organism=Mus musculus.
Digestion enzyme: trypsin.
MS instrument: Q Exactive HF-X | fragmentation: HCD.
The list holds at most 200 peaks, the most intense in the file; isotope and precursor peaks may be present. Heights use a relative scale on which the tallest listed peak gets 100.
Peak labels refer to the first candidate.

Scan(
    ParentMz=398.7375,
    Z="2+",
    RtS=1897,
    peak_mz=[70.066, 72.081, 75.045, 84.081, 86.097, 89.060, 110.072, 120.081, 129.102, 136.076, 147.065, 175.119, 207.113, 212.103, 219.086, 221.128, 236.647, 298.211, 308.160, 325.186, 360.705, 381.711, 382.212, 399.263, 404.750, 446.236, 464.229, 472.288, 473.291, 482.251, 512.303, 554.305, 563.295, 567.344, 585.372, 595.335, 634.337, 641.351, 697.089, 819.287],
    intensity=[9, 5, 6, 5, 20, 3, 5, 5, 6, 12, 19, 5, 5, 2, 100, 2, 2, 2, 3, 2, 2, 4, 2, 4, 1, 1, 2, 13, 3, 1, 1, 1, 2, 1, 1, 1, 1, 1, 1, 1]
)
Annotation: 175.119 y1, 472.288 y4, 236.647 y4^2, 585.372 y5, 212.103 b2, 325.186 b3, 308.160 b3-17, 70.066 imm P, 72.081 imm V, 86.097 imm L/I, 473.291 y4 iso1
Likeliest peptide: NPLPVTR, moderate
Precursor neutral mass: 795.460 Da